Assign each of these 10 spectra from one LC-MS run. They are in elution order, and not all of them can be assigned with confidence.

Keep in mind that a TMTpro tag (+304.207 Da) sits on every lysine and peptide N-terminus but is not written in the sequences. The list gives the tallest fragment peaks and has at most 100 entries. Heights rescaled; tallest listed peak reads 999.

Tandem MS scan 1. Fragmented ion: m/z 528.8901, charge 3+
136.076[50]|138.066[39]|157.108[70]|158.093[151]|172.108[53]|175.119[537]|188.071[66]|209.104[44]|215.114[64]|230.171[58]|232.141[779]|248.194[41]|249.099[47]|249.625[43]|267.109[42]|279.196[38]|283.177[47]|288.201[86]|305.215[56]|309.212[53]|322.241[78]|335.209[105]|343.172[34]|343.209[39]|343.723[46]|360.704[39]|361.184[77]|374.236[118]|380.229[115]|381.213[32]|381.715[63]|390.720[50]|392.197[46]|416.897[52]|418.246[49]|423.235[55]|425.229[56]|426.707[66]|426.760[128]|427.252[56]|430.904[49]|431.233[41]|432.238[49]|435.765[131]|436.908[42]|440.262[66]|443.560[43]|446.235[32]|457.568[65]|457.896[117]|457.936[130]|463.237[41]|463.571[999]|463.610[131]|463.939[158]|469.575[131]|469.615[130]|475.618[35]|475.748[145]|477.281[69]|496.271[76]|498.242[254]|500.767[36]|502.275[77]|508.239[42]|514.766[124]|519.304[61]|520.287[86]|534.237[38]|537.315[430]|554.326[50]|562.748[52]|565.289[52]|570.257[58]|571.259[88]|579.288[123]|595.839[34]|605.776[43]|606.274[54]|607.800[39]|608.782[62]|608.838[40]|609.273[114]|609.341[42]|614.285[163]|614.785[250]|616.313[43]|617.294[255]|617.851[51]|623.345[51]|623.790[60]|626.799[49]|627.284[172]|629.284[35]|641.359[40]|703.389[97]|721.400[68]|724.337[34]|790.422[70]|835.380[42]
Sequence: S[Phospho]YS[Phospho]REHEGR
Chance of being right: 90%
Assigned peaks:
136.076,Imm-Y
157.108,y1-H2O
158.093,y1-NH3
175.119,y1
215.114,y2-NH3
232.141,y2
249.625,y4(2+)
305.215,intact tag
343.172,y3-H2O
361.184,y3
392.197,y6(2+)
426.707,y7-H3PO4(2+)
498.242,y4
508.239,y8-H3PO4(2+)
609.273,y5-H2O
627.284,y5

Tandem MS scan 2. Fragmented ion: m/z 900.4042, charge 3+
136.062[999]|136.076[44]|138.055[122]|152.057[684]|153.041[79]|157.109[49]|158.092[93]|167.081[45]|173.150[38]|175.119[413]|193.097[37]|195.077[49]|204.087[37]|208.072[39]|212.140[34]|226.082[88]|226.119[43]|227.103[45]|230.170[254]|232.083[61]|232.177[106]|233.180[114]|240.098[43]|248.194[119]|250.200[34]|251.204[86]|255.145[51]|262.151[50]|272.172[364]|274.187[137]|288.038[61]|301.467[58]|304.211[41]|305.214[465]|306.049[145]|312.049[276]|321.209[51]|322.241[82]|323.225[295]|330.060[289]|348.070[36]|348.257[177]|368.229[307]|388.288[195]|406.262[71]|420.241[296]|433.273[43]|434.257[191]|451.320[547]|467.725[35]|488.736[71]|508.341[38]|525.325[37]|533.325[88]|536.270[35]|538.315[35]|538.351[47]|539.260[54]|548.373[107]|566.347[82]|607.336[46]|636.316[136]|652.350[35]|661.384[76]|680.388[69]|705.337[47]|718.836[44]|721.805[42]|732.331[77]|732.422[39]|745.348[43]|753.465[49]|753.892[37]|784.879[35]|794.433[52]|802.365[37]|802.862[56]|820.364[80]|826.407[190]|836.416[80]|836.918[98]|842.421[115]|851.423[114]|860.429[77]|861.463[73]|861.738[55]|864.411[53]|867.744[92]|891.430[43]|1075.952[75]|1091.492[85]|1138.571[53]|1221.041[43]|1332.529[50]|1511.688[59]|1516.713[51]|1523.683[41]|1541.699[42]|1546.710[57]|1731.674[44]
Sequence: DTDS[Phospho]DREAGTETGGENNDK
Chance of being right: 95%
Assigned peaks:
305.214,intact tag
420.241,b1
451.320,y1
488.736,b6-H3PO4(2+)
566.347,y2
636.316,b3
680.388,y3
705.337,b4-H3PO4
732.331,b11-H3PO4(2+)
794.433,y4
820.364,b5-H3PO4
867.744,prec-H3PO4(3+)
891.430,y14(2+)
1075.952,b18-H3PO4(2+)
1091.492,y18-H3PO4(2+)
1138.571,y8

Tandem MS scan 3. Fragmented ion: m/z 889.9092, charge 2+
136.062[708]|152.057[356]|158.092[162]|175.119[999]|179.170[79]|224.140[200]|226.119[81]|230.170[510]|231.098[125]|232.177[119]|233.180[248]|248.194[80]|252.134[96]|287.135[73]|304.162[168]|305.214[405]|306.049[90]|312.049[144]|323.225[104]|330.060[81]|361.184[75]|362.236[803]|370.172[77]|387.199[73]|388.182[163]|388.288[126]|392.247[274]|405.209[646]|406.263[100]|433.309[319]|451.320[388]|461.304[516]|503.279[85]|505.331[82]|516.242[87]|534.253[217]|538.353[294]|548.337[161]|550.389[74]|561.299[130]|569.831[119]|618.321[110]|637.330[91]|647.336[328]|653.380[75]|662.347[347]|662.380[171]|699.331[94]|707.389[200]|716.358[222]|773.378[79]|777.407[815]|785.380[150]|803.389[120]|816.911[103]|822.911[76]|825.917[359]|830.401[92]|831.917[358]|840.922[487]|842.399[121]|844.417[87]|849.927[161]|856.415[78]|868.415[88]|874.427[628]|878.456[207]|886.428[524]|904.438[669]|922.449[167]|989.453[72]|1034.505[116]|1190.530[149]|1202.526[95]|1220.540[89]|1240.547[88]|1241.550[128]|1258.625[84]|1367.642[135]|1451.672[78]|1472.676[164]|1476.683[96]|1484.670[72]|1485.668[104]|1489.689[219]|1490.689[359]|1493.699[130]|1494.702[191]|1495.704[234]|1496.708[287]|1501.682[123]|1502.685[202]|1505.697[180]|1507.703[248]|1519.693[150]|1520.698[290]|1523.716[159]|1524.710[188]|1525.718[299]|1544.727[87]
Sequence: GVSNDTSS[Phospho]LETER
Chance of being right: 85%
Lower-ranked matches: GVSNDTS[Phospho]SLETER 10%
The peaks do not settle the modification site.
Assigned peaks, taking the likeliest candidate:
158.092,y1-NH3
175.119,y1
287.135,y2-NH3
304.162,y2
305.214,intact tag
362.236,b1
387.199,y3-H2O
388.182,y3-NH3
405.209,y3
433.309,a2
461.304,b2
516.242,y4-H2O
534.253,y4
548.337,b3
647.336,y5
662.380,b4
716.358,y6-H3PO4
777.407,b5
803.389,y7-H3PO4
840.922,prec-H3PO4(2+)
878.456,b6
904.438,y8-H3PO4
1034.505,b8-H3PO4
1220.540,y11-H3PO4

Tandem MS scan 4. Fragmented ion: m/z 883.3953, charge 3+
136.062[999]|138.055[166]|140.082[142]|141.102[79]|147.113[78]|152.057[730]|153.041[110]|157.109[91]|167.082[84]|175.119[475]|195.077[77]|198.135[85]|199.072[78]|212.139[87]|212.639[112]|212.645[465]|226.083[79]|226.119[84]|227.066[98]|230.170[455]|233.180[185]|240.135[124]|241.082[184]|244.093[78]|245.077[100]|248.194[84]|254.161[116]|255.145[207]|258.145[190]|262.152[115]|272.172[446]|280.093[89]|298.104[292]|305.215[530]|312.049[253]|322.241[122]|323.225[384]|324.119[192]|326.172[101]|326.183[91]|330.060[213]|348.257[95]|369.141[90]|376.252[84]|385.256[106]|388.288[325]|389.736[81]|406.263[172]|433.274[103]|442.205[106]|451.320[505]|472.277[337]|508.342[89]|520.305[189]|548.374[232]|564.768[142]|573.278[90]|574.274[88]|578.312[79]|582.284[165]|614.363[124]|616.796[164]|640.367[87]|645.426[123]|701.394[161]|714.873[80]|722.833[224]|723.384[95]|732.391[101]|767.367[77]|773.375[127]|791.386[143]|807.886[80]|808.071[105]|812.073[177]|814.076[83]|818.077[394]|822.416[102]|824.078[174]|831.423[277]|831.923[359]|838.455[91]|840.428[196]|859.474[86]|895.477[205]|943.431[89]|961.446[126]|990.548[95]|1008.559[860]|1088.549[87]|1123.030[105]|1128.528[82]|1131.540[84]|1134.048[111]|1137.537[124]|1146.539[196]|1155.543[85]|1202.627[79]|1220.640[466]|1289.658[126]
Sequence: TNSS[Phospho]DSERS[Phospho]PDLGHSTQIPR
Chance of being right: 50%
Lower-ranked matches: TNS[Phospho]SDSERS[Phospho]PDLGHSTQIPR 45%
The peaks do not settle the modification site.
Assigned peaks, taking the likeliest candidate:
157.109,y1-H2O
175.119,y1
254.161,y2-H2O
255.145,y2-NH3
272.172,y2
305.215,intact tag
326.172,int(PDL)
385.256,y3
406.263,b1
520.305,b2
582.284,b8-H3PO4(2+)
614.363,y5
701.394,y6
723.384,y13-H3PO4(2+)
791.386,b5-H3PO4
831.423,y15-H3PO4(2+)
831.923,y15-H3PO4(2+) isotope
838.455,y7
895.477,y8
990.548,y9-H2O
1008.559,y9
1202.627,y11-H2O
1220.640,y11
1289.658,y12-H3PO4

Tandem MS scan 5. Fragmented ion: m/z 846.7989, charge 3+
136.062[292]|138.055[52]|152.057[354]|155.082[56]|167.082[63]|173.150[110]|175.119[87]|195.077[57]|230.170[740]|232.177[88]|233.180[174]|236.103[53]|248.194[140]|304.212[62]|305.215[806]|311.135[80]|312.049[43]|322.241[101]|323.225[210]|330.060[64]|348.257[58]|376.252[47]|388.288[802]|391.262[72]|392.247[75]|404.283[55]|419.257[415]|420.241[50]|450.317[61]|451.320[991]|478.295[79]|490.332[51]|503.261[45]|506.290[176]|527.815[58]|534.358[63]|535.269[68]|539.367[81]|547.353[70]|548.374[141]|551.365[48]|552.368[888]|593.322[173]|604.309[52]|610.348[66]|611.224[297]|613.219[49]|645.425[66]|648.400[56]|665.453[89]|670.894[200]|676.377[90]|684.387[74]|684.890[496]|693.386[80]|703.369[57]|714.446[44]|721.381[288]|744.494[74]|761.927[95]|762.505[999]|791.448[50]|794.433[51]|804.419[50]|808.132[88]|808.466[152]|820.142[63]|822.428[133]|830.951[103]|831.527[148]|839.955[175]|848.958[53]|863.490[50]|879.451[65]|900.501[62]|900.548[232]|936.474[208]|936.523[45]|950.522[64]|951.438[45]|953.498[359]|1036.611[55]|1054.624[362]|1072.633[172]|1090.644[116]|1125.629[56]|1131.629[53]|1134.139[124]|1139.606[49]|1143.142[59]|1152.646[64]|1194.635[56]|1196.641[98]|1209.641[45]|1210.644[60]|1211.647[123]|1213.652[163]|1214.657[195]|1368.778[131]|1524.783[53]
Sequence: NSSQTGGKPGSS[Phospho]PITK
Chance of being right: 90%
Lower-ranked matches: NSSQTGGKPGS[Phospho]SPITK 5%
The peaks do not settle the modification site.
Assigned peaks, taking the likeliest candidate:
305.215,intact tag
391.262,a1
419.257,b1
451.320,y1
478.295,a2
506.290,b2
534.358,y2-H2O
547.353,int(GGK)
552.368,y2
593.322,b3
648.400,int(TGGK)
665.453,y3
676.377,b8-NH3(2+)
684.890,b8(2+)
693.386,a4
703.369,b4-H2O
721.381,b4
744.494,y4-H2O
761.927,b10(2+)
762.505,y4
794.433,a5
804.419,b5-H2O
822.428,b5
831.527,y5-H3PO4
839.955,b12-H3PO4(2+)
879.451,b6
900.501,y12-H2O(2+)
936.474,b7
1072.633,y8-H3PO4
1368.778,b8

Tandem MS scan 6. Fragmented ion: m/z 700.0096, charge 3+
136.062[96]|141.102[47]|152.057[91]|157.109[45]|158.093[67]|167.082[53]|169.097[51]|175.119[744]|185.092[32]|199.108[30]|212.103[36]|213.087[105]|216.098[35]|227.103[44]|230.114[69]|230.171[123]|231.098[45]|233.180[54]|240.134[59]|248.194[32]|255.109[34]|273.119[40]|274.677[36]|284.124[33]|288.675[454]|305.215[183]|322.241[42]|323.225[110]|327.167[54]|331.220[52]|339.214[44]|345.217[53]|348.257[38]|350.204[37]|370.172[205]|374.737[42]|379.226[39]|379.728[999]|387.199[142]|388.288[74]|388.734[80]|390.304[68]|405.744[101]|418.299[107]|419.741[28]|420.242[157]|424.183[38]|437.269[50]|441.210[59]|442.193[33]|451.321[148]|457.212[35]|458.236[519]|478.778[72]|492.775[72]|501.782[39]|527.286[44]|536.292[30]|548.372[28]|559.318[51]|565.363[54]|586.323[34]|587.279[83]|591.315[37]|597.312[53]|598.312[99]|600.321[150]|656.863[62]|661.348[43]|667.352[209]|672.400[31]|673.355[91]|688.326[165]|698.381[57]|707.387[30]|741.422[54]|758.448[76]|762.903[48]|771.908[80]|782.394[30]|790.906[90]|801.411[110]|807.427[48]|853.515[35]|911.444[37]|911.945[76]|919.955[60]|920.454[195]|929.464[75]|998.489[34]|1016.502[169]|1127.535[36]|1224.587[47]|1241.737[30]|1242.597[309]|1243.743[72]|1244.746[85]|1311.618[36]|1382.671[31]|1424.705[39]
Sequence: ERLS[Phospho]PDSQLTEAPDR
Chance of being right: 98%
Assigned peaks:
157.109,y1-H2O
158.093,y1-NH3
175.119,y1
273.119,y2-NH3
284.124,int(APD)
305.215,intact tag
370.172,y3-NH3
387.199,y3
441.210,y4-NH3
458.236,y4
492.775,b6-H3PO4(2+)
536.292,b7-H3PO4(2+)
587.279,y5
600.321,b8-H3PO4(2+)
656.863,b9-H3PO4(2+)
667.352,prec-H3PO4(3+)
688.326,y6
707.387,b10-H3PO4(2+)
771.908,b11-H3PO4(2+)
801.411,y7
807.427,b12-H3PO4(2+)
929.464,y8
998.489,y9-H2O
1016.502,y9

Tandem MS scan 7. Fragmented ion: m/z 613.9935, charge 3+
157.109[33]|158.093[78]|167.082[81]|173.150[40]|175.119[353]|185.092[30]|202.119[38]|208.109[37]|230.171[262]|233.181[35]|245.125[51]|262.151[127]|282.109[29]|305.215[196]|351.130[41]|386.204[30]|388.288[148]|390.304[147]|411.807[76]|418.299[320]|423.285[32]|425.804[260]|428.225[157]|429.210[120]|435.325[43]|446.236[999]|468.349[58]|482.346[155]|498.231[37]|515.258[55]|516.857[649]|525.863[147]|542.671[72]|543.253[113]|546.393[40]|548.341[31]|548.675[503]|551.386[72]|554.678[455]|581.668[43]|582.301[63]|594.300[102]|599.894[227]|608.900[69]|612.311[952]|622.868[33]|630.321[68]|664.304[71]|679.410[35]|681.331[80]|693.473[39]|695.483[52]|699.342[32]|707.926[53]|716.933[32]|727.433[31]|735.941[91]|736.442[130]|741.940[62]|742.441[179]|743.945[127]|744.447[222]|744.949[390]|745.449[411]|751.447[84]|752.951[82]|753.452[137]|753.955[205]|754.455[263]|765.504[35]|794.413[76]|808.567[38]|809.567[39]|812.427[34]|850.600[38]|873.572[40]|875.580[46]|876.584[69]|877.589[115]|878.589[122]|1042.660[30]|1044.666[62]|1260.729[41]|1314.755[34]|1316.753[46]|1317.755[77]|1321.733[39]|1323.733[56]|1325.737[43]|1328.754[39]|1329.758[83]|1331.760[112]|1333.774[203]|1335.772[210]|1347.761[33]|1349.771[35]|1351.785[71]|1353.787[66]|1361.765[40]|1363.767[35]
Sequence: LKLS[Phospho]PS[Phospho]PSSR
Chance of being right: 99%
Assigned peaks:
157.109,y1-H2O
158.093,y1-NH3
175.119,y1
245.125,y2-NH3
262.151,y2
305.215,intact tag
390.304,a1
418.299,b1
425.804,b2(2+)
428.225,y4-H2O
429.210,y4-NH3
446.236,y4
482.346,b3(2+)
515.258,y5-H3PO4
516.857,b4-H3PO4(2+)
612.311,y6-H3PO4
850.600,b2

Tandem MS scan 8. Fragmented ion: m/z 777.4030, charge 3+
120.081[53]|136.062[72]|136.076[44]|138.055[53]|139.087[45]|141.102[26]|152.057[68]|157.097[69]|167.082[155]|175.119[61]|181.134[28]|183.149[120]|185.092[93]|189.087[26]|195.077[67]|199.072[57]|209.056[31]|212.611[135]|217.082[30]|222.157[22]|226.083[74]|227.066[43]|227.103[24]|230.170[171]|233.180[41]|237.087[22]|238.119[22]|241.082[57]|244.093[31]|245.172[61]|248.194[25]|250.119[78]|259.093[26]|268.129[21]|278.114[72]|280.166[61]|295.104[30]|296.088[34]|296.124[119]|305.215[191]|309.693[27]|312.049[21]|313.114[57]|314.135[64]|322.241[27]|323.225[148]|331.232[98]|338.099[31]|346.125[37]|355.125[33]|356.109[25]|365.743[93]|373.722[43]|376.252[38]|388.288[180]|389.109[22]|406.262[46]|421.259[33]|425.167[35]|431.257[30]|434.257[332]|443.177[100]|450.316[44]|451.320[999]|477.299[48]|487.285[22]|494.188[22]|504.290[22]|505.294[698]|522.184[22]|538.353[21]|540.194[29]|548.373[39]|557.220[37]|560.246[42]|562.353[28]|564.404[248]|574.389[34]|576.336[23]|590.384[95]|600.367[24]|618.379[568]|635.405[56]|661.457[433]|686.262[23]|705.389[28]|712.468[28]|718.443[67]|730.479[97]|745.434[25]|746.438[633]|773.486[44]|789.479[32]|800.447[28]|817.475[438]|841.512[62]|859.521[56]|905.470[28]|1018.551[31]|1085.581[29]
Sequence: EAIQAPSEENES[Phospho]PLK
Chance of being right: 90%
Assigned peaks:
157.097,int(PS-CO)
167.082,int(PS-H2O)
185.092,int(PS)
189.087,int(SE-CO)
199.072,int(SE-H2O)
217.082,int(SE)
226.083,int(EN-H2O)
241.082,int(EE-H2O)
244.093,int(EN)
259.093,int(EE)
296.124,int(PSE-H2O)
305.215,intact tag
314.135,int(PSE)
331.232,y3(2+)
346.125,int(SEE)
365.743,y4-H3PO4(2+)
406.262,a1
434.257,b1
443.177,int(PSEE)
451.320,y1
477.299,a2
487.285,b2-H2O
505.294,b2
557.220,int(PSEEN)
564.404,y2
590.384,a3
600.367,b3-H2O
618.379,b3
661.457,y3
686.262,int(PSEENE)
718.443,a4
730.479,y4-H3PO4
746.438,b4
789.479,a5
800.447,b5-NH3
817.475,b5
859.521,y5-H3PO4

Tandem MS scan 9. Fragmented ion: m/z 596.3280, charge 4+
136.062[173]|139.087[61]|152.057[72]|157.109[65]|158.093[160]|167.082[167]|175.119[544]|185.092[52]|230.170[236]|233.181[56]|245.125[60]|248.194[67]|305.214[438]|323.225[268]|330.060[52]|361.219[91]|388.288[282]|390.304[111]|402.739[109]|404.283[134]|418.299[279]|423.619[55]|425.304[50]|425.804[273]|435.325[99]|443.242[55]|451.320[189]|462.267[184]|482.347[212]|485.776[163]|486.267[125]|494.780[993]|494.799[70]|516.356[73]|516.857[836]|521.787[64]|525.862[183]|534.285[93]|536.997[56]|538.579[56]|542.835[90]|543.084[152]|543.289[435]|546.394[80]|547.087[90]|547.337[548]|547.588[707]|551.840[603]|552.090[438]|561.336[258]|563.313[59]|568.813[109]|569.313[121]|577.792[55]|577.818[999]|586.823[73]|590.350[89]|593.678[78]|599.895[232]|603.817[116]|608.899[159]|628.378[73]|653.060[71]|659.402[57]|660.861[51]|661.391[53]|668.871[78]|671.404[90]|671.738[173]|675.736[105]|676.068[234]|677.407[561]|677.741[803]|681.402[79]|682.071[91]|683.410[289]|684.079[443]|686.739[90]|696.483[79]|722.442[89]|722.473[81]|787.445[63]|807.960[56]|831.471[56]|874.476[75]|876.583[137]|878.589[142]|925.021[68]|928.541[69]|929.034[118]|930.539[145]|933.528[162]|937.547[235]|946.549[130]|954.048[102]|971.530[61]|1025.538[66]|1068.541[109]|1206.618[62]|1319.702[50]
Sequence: LKLS[Phospho]PS[Phospho]PSSRVTVSR
Chance of being right: 98%
Assigned peaks:
157.109,y1-H2O
158.093,y1-NH3
175.119,y1
245.125,y2-NH3
305.214,intact tag
361.219,y3
390.304,a1
402.739,y7(2+)
418.299,b1
425.804,b2(2+)
462.267,y4
482.347,b3(2+)
485.776,y9-H2O(2+)
486.267,y9-NH3(2+)
494.780,y9(2+)
516.857,b4-H3PO4(2+)
561.336,y5
577.818,y11-H3PO4(2+)
787.445,y7-NH3
874.476,y8-NH3
971.530,y9-NH3

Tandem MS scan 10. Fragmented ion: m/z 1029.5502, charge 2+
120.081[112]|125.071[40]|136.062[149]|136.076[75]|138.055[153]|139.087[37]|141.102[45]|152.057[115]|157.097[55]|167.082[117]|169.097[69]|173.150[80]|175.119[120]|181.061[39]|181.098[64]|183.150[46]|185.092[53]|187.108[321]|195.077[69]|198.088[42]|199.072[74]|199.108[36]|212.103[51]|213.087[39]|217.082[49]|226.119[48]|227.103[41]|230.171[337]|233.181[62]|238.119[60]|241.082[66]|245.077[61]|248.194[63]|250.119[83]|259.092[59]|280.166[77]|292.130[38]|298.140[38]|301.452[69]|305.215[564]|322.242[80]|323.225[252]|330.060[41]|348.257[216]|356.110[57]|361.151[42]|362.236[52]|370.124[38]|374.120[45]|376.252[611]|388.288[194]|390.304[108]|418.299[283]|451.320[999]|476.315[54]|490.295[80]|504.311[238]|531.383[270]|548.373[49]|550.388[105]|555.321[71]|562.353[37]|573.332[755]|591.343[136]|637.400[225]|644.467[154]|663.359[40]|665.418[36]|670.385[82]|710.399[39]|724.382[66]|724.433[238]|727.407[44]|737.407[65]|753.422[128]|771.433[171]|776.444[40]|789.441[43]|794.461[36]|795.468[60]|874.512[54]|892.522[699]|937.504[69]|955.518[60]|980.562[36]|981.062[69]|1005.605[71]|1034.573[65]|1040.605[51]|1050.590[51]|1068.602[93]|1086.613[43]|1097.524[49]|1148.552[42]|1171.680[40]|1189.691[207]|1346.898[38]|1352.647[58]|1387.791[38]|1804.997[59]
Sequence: AQSPT[Phospho]PSLPASWK
Chance of being right: 55%
Lower-ranked matches: AQS[Phospho]PTPSLPASWK 40%
The peaks do not settle the modification site.
Assigned peaks, taking the likeliest candidate:
141.102,int(PA-CO)
157.097,int(SP-CO)
167.082,int(SP-H2O)
169.097,int(PA)
185.092,int(SP)
305.215,intact tag
348.257,a1
376.252,b1
451.320,y1
476.315,a2
504.311,b2
573.332,b3-H2O
591.343,b3
637.400,y2
670.385,b4-H2O
724.433,y3
771.433,b5-H3PO4
795.468,y4
874.512,y5-H2O
892.522,y5
955.518,b7-H3PO4
980.562,prec-H3PO4(2+)
981.062,prec-H3PO4(2+) isotope
1005.605,y6
1068.602,b8-H3PO4
1171.680,y8-H2O
1189.691,y8

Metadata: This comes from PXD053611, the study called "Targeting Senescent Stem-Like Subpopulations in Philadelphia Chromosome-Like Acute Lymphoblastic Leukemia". Organism of origin: Mus musculus. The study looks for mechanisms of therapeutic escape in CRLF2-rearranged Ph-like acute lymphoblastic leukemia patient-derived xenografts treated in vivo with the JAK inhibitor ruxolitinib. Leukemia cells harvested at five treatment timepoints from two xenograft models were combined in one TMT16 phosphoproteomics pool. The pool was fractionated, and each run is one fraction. The sample: run type: fraction series; material: leukemia cells from xenograft; health: CRLF2-rearranged Ph-like B-cell acute lymphoblastic leukemia; treatment: ruxolitinib in vivo; extract: TiO2 phosphopeptide enrichment; mixed channels: ruxolitinib 0, 3, 7, 28, 56 days in two xenograft models; fraction: 9. Proteolysis was carried out with trypsin. Fragment spectra were generated by HCD and measured on Q Exactive HF.